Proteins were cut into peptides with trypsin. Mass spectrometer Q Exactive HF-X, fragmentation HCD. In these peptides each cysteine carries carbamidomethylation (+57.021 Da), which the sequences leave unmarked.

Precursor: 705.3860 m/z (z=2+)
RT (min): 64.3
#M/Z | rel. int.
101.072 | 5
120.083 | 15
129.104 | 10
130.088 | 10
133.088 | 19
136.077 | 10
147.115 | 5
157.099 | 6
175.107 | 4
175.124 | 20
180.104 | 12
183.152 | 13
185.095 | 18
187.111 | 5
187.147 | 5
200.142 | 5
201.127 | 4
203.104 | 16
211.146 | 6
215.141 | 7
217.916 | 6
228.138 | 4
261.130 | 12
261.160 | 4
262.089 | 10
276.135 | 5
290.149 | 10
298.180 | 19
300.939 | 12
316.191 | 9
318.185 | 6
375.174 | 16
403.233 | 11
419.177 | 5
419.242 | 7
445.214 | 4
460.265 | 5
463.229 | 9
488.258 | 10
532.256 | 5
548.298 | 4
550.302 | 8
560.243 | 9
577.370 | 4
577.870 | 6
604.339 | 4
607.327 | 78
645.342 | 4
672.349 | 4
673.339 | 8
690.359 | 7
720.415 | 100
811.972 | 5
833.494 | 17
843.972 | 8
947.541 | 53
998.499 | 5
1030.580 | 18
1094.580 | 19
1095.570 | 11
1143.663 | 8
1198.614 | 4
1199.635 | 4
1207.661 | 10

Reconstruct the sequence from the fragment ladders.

Since the precursor at m/z 705.3860 has charge 2+, its neutral mass is 1408.757 Da.

We read the y series from the C-terminus, starting from water plus a proton (19.018):
y1 175.124: +156.106 = R
y2 290.149: +115.025 = D
y3 403.233: +113.084 = L/I
y4 550.302: +147.069 = F
y5 607.327: +57.025 = G
y6 720.415: +113.088 = L/I
y7 833.494: +113.079 = L/I
y8 947.541: +114.047 = N
y9 1094.580: +147.039 = M(+15.99)
y10 1207.661: +113.081 = L/I
From the final y ion to the full peptide (MH+): 202.10 = a mass that would fit T + T

We read the b series from the N-terminus, starting from a proton (1.007):
b2 203.104: +202.097 = tentatively A + M, or T + T, order unknown
b3 316.191: +113.087 = L/I
b4 463.229: +147.038 = M(+15.99)
b6 690.359: +227.130 = tentatively A + R, or L/I + N, or Q + V, order unknown

Reading, N- to C-terminus: [202.097 Da]LM(+15.99)NLLGFLDR (unresolved stretches are given as masses). Any L could be I.

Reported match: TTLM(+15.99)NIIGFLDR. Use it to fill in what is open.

Gap 202.097 -> TT (202.095)
Calculated mass 1408.738 Da; observed 1408.757 Da.

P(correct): 99%
Fragment ions: y1 +R (175.124); y2 +D (290.149); y3 +L (403.233); y4 +F (550.302); y5 +G (607.327); y6 +I (720.415); y7 +I (833.494); y8 +N (947.541); y9 +M(+15.99) (1094.580); y10 +L (1207.661); y10^2+ (604.339); b2 +TT (203.104); b3 +L (316.191); b4 +M(+15.99) (463.229); b6 +NI (690.359); y9-CH4SO (1030.580); y10-CH4SO (1143.663); b2-H2O (185.095); b3-H2O (298.180); b4-H2O (445.214); b5-NH3 (560.243); b6-H2O (672.349); b6-NH3 (673.339); a2 (175.107); TL-CO internal (187.147); NI-CO internal (200.142); TL internal (215.141); NI internal (228.138); LM(+15.99) internal (261.130); FL internal (261.160); M(+15.99)N internal (262.089); IGF internal (318.185); LM(+15.99)N internal (375.174); LM(+15.99)NI internal (488.258); immonium F (120.083)